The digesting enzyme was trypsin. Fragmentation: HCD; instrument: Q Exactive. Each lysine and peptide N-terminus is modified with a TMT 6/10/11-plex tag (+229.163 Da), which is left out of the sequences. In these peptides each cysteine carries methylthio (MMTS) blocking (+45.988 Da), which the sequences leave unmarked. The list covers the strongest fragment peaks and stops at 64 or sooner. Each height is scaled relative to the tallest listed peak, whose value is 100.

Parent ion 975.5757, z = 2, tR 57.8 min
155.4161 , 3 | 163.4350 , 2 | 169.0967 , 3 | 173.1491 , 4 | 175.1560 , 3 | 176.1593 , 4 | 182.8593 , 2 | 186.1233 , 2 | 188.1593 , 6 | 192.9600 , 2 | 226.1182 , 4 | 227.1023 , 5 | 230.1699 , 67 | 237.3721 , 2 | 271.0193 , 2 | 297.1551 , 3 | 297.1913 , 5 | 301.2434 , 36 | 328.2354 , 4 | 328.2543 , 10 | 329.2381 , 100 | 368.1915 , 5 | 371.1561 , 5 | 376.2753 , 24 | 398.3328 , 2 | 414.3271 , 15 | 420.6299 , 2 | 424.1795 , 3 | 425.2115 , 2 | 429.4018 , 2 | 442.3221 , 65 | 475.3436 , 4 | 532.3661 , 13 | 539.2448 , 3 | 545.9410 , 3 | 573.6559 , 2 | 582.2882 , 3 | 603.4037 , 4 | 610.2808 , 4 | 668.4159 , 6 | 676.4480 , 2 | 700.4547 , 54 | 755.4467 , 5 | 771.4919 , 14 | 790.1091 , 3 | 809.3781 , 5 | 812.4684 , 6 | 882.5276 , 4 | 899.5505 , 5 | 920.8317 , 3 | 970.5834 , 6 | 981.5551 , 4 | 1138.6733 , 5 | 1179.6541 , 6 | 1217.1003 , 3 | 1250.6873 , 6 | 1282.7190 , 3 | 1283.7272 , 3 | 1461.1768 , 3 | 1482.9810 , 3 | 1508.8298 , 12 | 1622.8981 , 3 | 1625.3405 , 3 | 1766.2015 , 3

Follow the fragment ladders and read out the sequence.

Neutral mass 1949.137 Da (precursor m/z 975.5757, 2+).

y-ion series, C-terminus onward, starting at 19.018 (water plus a proton):
y1 376.2753: +357.2575 = K(+229.16)
y2 475.3436: +99.0683 = V
y3 532.3661: +57.0225 = G
y4 603.4037: +71.0376 = A
y5 700.4547: +97.0510 = P
y6 771.4919: +71.0372 = A
y7 899.5505: +128.0586 = Q
y8 970.5834: +71.0329 = A
y10 1138.6733: +168.0899 = a gap (could be A + P, in either order)
y12 1282.7190: +144.0457 = a gap (could be G + S, in either order)
y14 1508.8298: +226.1108 = a gap (could be E + P, in either order)
Remaining mass between the last y ion and MH+: 441.31 = a gap (could be L/I + V, after taking off the terminal +229.16, in either order)

b series, reading in from the N-terminus, initial value a proton (1.007):
b1 329.2381: +328.2308 = V with the terminal +229.16
b2 442.3221: +113.0840 = L/I
b4 668.4159: +226.0938 = a gap (could be E + P, in either order)
b5 755.4467: +87.0308 = S
b6 812.4684: +57.0217 = G
b? 1179.6541: +367.1857 = a gap that this step does not resolve
b? 1250.6873: +71.0332 = A

That gives VL[gap 226.0938]SG[gap 168.0899]AQAPAGVK; these steps do not settle the rest. L is written for L/I.

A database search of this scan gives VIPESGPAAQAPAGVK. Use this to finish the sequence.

226.0938 Da is PE, whose residues add up to 226.095.
168.0899 Da is PA, whose residues add up to 168.090.
The whole peptide comes to 1949.135 Da, against 1949.137 measured.

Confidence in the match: very high, 99%
Annotation:
- y1+, 376.2753
- y2+, 475.3436
- y3+, 532.3661
- y4+, 603.4037
- y5+, 700.4547
- y6+, 771.4919
- y7+, 899.5505
- y8+, 970.5834
- y10+, 1138.6733
- y12+, 1282.7190
- y14+, 1508.8298
- b1+, 329.2381
- b2+, 442.3221
- b4+, 668.4159
- b5+, 755.4467
- b6+, 812.4684
- b10+, 1179.6541
- b11+, 1250.6873
- y7-NH3+, 882.5276
- a1+, 301.2434
- a2+, 414.3271
- int PA, 169.0967
- int GPA, 226.1182
- int PE, 227.1023
- int QAP, 297.1551
- int PAAQ, 368.1915
- int PESG, 371.1561
- int PESGPA, 539.2448
- whole tag, 230.1699
- y12+ 13C, 1283.7272